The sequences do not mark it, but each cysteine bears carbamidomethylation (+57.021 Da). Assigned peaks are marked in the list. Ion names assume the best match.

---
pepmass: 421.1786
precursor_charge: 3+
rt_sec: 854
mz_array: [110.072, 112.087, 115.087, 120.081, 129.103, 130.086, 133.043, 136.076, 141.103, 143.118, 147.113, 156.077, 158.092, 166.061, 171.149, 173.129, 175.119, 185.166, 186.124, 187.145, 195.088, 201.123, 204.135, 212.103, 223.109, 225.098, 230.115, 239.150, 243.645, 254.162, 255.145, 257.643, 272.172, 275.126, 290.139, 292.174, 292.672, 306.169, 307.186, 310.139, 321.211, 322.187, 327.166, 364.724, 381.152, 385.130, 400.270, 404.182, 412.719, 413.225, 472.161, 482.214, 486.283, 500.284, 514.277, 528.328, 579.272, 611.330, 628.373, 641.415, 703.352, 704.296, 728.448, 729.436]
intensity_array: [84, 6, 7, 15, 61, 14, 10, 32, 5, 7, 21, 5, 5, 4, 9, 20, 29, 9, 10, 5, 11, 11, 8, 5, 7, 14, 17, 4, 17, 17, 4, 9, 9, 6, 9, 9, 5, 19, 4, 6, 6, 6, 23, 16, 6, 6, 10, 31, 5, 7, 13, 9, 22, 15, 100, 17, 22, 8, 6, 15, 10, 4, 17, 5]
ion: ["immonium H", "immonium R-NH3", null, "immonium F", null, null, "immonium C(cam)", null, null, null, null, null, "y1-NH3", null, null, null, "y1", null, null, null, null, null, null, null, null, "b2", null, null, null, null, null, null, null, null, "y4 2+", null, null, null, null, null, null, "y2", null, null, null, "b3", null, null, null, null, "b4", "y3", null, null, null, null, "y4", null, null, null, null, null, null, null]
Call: SHCSPNPCFR - secure
Elemental formula: C51H76N18O16S2
Bonds covered: 7 of 9
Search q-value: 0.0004
Species: Homo sapiens
Measured neutral mass: 1260.514 Da
Residues the ladder does not order: S1-H2, P5-N6

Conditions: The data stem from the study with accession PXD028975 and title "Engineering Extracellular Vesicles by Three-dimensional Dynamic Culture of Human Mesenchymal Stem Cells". The material is from Homo sapiens. The sample was digested using trypsin. The instrument was Q Exactive HF.